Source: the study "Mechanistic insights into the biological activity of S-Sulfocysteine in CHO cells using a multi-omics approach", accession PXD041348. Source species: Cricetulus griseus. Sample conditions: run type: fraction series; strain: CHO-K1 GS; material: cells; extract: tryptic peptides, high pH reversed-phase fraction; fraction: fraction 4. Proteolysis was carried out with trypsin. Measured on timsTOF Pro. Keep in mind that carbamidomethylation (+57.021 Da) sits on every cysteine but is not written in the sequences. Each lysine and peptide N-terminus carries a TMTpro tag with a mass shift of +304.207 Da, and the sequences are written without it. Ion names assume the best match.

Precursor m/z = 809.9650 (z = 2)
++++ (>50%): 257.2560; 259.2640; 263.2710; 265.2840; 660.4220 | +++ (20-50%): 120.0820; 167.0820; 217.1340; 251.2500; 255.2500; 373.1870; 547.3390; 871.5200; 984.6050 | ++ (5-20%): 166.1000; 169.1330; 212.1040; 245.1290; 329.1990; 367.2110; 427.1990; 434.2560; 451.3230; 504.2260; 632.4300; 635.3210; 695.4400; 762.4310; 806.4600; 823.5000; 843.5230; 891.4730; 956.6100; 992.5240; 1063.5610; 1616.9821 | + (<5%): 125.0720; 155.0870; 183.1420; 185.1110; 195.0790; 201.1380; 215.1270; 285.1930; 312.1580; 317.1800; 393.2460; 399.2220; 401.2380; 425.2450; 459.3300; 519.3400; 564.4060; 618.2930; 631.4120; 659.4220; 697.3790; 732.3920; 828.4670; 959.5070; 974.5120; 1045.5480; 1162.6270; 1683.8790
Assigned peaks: 120.0820 = imm. F, 245.1290 = y2-H2O+, 373.1870 = y3-H2O+, 434.2560 = b1+, 504.2260 = int PFQM, 519.3400 = a2+, 547.3390 = b2+, 618.2930 = y5-NH3+, 632.4300 = a3+, 635.3210 = y5+, 660.4220 = b3+, 843.5230 = a5+, 871.5200 = b5+, 956.6100 = a6+, 959.5070 = y8+, 984.6050 = b6+
Assignment: ELIPNIPFQML
Match confidence: 98%
PTMs: only the fixed ones | Chemical formula: C70[13C]7H124N14[15N]2O19S | Error: +1.8 ppm | Explained intensity: 39% | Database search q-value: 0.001 | Precursor neutral mass: 1617.915 Da | Specificity: one end was not made by the enzyme | Residues whose order the peaks leave open: P4-N5, P7-L11